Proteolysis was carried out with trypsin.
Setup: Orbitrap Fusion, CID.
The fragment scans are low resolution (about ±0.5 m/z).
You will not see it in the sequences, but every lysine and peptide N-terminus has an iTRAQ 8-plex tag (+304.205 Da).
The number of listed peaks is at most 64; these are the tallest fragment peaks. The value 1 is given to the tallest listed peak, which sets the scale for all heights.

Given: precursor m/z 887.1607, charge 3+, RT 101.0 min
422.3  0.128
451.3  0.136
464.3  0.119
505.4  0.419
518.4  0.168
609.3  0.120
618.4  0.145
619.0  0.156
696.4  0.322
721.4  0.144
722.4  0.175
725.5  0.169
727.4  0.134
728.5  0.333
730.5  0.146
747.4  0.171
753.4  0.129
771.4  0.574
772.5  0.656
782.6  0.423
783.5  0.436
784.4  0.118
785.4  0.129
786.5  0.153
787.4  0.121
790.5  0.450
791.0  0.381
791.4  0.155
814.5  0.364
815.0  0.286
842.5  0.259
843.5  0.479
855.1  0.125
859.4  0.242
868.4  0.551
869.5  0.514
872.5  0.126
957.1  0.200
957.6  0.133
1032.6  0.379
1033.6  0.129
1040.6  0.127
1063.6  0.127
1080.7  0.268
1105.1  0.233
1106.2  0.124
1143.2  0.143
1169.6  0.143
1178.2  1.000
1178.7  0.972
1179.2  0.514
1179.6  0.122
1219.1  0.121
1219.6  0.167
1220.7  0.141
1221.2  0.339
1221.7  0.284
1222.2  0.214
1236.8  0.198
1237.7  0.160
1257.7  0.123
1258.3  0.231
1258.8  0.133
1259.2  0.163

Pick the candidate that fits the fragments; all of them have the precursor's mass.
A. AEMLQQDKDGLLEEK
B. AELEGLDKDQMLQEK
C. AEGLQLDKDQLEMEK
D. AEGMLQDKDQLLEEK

B = AELEGLDKDQMLQEK.

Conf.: very likely
Assigned peaks:
ion	m/z
y1	451.3
b2	505.4
b3	618.4
b4	747.4
b5-18	786.5
b9^2	790.5
y8^2	814.5
y11^2	957.1
b7	1032.6
b7 isotope	1033.6
b13^2	1040.6
y6-17	1063.6
y6	1080.7
b14^2	1105.1